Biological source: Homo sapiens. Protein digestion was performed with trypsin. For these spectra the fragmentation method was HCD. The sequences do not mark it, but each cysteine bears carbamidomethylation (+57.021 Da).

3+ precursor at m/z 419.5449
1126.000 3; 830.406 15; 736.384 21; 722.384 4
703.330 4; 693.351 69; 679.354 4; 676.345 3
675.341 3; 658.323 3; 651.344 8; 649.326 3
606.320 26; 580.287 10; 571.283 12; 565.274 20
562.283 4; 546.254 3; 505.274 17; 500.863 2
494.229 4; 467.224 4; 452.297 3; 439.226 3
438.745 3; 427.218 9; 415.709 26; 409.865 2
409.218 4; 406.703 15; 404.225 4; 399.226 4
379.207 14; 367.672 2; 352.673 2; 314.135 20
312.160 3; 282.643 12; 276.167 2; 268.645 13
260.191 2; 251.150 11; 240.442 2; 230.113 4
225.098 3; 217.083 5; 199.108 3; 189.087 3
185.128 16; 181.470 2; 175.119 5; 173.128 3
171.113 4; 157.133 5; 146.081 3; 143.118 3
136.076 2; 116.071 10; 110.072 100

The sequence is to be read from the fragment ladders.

The precursor's neutral mass is 1255.613 Da, given m/z 419.5449 and charge 3+.

y series read C-terminus first; origin at water plus a proton (19.018):
y1 175.119: +156.101 = R
y2 276.167: +101.048 = T
y3 404.225: +128.058 = Q
y4 505.274: +101.049 = T
y5 606.320: +101.046 = T
y6 693.351: +87.031 = S
y7 830.406: +137.055 = H
From: last y ion; to: whole peptide (MH+); difference: 426.21 = a gap, not read here

b ladder, starting at 1.007 for a proton, read from the N-terminus:
b2 199.108: +198.101 = a gap (could be P + T, in either order)
b3 314.135: +115.027 = D
b4 427.218: +113.083 = L/I

Partial sequence: [gap 198.101]DLHSTTQTR. I and L are not distinguished.

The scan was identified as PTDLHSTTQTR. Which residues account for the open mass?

198.101 Da is PT, whose residues add up to 198.100.
Total: 1255.616 Da calculated, 1255.613 Da from the precursor.

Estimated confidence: confident, 99%
Identified fragments: 175.12: y1; 276.17: y2; 404.23: y3; 505.27: y4; 606.32: y5; 693.35: y6; 830.41: y7; 415.71: y7++; 580.29: y10++; 199.11: b2; 314.14: b3; 427.22: b4; 282.64: b5++; 675.34: y6-H2O; 406.70: y7-H2O++; 571.28: y10-H2O++; 171.11: a2; 399.23: a4; 189.09: internal ST; 217.08: internal TD; 225.10: internal HS; 230.11: internal TQ; 251.15: internal LH; 439.23: internal LHST; 467.22: internal TDLH; 110.07: imm. H